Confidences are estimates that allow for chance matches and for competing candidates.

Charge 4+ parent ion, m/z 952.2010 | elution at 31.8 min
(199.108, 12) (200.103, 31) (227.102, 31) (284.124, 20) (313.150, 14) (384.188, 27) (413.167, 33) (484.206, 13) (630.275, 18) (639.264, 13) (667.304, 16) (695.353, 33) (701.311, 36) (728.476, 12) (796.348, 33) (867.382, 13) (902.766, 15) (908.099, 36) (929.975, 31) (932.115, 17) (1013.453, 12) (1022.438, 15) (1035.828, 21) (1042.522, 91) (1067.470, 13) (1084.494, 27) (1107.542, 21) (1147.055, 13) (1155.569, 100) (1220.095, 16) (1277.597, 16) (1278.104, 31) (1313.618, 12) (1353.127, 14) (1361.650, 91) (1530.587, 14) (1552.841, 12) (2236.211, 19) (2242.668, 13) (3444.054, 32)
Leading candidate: AQETEAAPSQAPADEPEPESAAAQSQENQDTRPKVK - probable
Elemental formula: C156H249N47O64
Calculated monoisotopic mass: 3804.7674 Da
Precursor mass error: +2.0 ppm
Share of listed intensity explained: 75%
Bond coverage: 10 of 35
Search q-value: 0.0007
Protein: Melanoma-associated antigen D2 (MAGED2, Q9UNF1)
Position in protein: 138-173
Taxon: Homo sapiens
Order taken from the database: A1-Q2, E3-A6, P8-Q10, P12-A13, P16-E17, P18-D30, T31-K36
Fragment annotation: y21^2 1155.569 | y19^2 1042.522 | y25^2 1361.650 | y25^3 908.099 | b7 701.311 | y19^3 695.353 | b4-NH3 413.167 | b2 200.103 | internal EP 227.102 | y23^2 13C 1278.104 | internal APSQ 384.188 | b11 1084.494 | y29^3 1035.828 | internal PAD 284.124 | b6 630.275 | y22^2 1220.095 | y23^2 1277.597 | internal PSQ 313.150 | y25-NH3^2 1353.127 | b11-NH3 1067.470 | y21-NH3^2 1147.055 | internal PADEPE 639.264 | b9-H2O 867.382 | internal EP-CO 199.108 | y6 728.476 | b10 1013.453

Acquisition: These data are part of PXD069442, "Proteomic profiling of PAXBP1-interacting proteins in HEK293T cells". Taxon: Homo sapiens. Sample conditions: strain: HEK293T; material: cells; extract: in-gel tryptic digest of gel slices. Digestion: trypsin. The fragmentation method was HCD, and the measurements were made on Orbitrap Fusion.